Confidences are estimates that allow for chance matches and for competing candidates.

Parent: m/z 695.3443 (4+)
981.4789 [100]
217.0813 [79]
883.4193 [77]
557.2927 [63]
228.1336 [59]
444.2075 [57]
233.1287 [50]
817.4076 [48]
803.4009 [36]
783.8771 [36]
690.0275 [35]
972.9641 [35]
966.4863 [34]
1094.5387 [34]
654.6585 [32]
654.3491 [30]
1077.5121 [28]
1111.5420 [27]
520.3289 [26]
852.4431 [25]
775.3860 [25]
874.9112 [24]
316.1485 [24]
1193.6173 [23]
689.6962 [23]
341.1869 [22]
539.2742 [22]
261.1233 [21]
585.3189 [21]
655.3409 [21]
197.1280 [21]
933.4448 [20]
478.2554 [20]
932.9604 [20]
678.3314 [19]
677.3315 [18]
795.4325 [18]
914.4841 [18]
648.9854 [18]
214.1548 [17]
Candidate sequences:
  SEVQIPYPVSENNQVQNGVAFHHGK, near certain
Molecular formula: C122H184N36O39; Calculated monoisotopic mass: 2777.3521 Da; Precursor mass error: -1.5 ppm; Backbone bonds with an ion: 16 of 24; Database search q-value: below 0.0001; Protein: Squalene monooxygenase (Sqle, A0A8C2LVW3); Protein positions: 206-230; Taxon: Cricetulus griseus; Measured neutral mass: 2777.348 Da; Residues whose order the peaks leave open: S1-E2, S10-E11, N12-Q14, V19-F21, H23-K25
Ion assignments: 197.1280 (internal-PV); 217.0813 (b2); 228.1336 (internal-VQ); 233.1287 (internal-PY-CO); 261.1233 (internal-PY); 316.1485 (b3); 341.1869 (y3); 444.2075 (b4); 478.2554 (y4); 539.2742 (b5-H2O); 557.2927 (b5); 654.3491 (b6); 654.6585 (y18^3+); 775.3860 (y14^2+); 795.4325 (y7); 817.4076 (b7); 852.4431 (y8); 874.9112 (y16-NH3^2+); 883.4193 (y16^2+); 932.9604 (y17^2+); 966.4863 (y9); 972.9641 (y18-NH3^2+); 981.4789 (y18^2+); 1077.5121 (y10-NH3); 1094.5387 (y10); 1111.5420 (y20^2+); 1193.6173 (y11)

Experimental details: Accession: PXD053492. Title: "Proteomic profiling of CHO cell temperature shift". The material is from Cricetulus griseus. Cleavage enzyme: trypsin. The spectra come from Orbitrap Eclipse, and fragmentation was by HCD.